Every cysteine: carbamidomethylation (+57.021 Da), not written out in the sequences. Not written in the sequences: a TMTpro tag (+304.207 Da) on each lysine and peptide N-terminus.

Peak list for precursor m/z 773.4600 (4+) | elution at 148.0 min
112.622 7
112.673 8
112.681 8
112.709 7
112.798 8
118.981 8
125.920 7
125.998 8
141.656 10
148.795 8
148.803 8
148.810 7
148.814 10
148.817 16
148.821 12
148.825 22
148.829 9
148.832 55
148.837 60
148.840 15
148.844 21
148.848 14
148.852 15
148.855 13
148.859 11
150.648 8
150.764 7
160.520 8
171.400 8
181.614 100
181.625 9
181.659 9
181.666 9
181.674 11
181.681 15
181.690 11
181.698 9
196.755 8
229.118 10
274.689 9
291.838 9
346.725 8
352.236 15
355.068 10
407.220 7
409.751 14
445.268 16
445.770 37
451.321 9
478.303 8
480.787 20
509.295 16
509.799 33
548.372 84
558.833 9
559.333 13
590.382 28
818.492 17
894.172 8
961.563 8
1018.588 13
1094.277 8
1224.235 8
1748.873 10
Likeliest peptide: TALLDAAGVASLLTTAEVVVTEIPK
Conf.: uncertain, 60%
Peak annotations:
112.622 7 unknown
112.673 8 unknown
112.681 8 unknown
112.709 7 unknown
112.798 8 unknown
118.981 8 unknown
125.920 7 unknown
125.998 8 unknown
141.656 10 unknown
148.795 8 unknown
148.803 8 unknown
148.810 7 unknown
148.814 10 unknown
148.817 16 unknown
148.821 12 unknown
148.825 22 unknown
148.829 9 unknown
148.832 55 unknown
148.837 60 unknown
148.840 15 unknown
148.844 21 unknown
148.848 14 unknown
148.852 15 unknown
148.855 13 unknown
148.859 11 unknown
150.648 8 unknown
150.764 7 unknown
160.520 8 unknown
171.400 8 unknown
181.614 100 unknown
181.625 9 unknown
181.659 9 unknown
181.666 9 unknown
181.674 11 unknown
181.681 15 unknown
181.690 11 unknown
181.698 9 unknown
196.755 8 unknown
229.118 10 unknown
274.689 9 y2++
291.838 9 unknown
346.725 8 unknown
352.236 15 unknown
355.068 10 unknown
407.220 7 unknown
409.751 14 unknown
445.268 16 unknown
445.770 37 unknown
451.321 9 y1
478.303 8 unknown
480.787 20 unknown
509.295 16 unknown
509.799 33 unknown
548.372 84 y2
558.833 9 unknown
559.333 13 unknown
590.382 28 b3
818.492 17 b5
894.172 8 unknown
961.563 8 unknown
1018.588 13 unknown
1094.277 8 unknown
1224.235 8 unknown
1748.873 10 unknown

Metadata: The specimen is from Homo sapiens. Sample conditions: strain: RPE1; material: cells; tmt mix: wild type and Cdh1 mutant, barasertib and untreated. Enzymatic digestion was performed using trypsin. For these measurements the instrument was Orbitrap Eclipse and fragmentation was done by HCD.